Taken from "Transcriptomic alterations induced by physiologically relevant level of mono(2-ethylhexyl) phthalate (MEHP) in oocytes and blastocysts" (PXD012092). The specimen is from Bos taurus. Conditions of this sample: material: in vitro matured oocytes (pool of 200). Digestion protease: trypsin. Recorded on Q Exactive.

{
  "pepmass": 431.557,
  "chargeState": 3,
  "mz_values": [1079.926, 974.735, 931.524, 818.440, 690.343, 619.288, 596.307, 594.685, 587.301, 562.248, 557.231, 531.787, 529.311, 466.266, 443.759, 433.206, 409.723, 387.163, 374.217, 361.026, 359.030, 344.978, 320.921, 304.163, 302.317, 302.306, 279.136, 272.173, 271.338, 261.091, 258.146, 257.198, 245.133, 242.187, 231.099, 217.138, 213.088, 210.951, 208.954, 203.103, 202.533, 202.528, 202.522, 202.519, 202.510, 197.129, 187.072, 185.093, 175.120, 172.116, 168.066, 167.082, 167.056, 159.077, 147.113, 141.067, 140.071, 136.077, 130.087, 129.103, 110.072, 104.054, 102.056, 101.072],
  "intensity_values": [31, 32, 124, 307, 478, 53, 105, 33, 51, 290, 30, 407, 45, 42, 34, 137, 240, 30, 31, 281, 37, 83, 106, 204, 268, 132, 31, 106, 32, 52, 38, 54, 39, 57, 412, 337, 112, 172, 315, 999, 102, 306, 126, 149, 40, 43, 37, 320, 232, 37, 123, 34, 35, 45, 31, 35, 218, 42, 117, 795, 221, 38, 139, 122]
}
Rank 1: TEMIKKEEER 99%
Theoretical neutral mass: 1291.6442 Da; Share of listed intensity explained: 50%; Bond coverage: 9 of 9; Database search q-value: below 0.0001; From protein: RNA polymerase-associated protein LEO1 (LEO1, A0AAA9SCB7); Location: 526-535; Neutral mass: 1291.649 Da; Order taken from the database: none
Peak identities: a2 = 203.103 | y5 = 690.343 | b2 = 231.099 | y8^2 = 531.787 | internal-MI-28 = 217.138 | y6 = 818.440 | y4 = 562.248 | y6^2 = 409.723 | y1 = 175.120 | y2 = 304.163 | imm E = 102.056 | y3 = 433.206 | y7 = 931.524 | b2-18 = 213.088 | y9^2 = 596.307 | internal-IK = 242.187 | internal-KK = 257.198 | internal-EM = 261.091 | y9-18^2 = 587.301 | y7^2 = 466.266 | internal-MI = 245.133 | internal-KE = 258.146 | imm M = 104.054